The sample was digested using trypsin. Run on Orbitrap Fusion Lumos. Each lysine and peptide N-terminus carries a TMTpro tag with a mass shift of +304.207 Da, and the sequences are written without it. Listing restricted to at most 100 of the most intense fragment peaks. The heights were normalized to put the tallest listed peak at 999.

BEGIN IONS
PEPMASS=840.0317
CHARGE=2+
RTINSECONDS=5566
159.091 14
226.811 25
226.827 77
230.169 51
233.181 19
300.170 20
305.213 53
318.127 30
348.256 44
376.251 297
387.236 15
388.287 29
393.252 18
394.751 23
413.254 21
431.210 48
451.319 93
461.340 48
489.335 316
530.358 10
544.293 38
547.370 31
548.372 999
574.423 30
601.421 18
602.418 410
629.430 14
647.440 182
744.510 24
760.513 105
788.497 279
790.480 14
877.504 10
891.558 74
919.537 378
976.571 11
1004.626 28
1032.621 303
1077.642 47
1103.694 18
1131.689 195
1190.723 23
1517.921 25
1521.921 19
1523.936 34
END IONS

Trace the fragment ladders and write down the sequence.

The neutral mass calculated from the precursor m/z 840.0317 and charge 2+ is 1678.049 Da.

y-ion series, C-terminus onward, starting at 19.018 (water plus a proton):
y1 451.319: +432.301 = K(+304.21)
y2 548.372: +97.053 = P
y3 647.440: +99.068 = V
y5 891.558: +244.118 = perhaps F + P, or L/I + M (order unknown)
y6 1077.642: +186.084 = W
y7 1190.723: +113.081 = L/I
Whole peptide (MH+) minus the last y ion: 488.33 = perhaps A + L/I, after taking off the terminal +304.21 (order unknown)

b ladder, read from the N-terminal end, beginning with a proton (1.007):
b1 376.251: +375.244 = A with the terminal +304.21
b2 489.335: +113.084 = L/I
b3 602.418: +113.083 = L/I
b4 788.497: +186.079 = W
b5 919.537: +131.040 = M
b6 1032.621: +113.084 = L/I
b7 1131.689: +99.068 = V
Going from the last b ion to the whole peptide (MH+ minus water): 529.36 = perhaps K(+304.21) + P (order unknown)

The matching sequence is AILWMIVPK, which has a calculated mass of 1678.050 Da. The mass differences alone cannot distinguish L from I.

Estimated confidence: near certain
Ion assignments:
  159.091 immonium W
  300.170 internal LW
  305.213 whole tag
  318.127 internal WM
  348.256 a1
  376.251 b1
  413.254 internal ILW
  431.210 internal LWM
  451.319 y1
  461.340 a2
  489.335 b2
  530.358 y2-H2O
  544.293 internal ILWM
  548.372 y2
  574.423 a3
  602.418 b3
  629.430 y3-H2O
  647.440 y3
  788.497 b4
  891.558 y5
  919.537 b5
  1004.626 a6
  1032.621 b6
  1077.642 y6
  1103.694 a7
  1131.689 b7
  1190.723 y7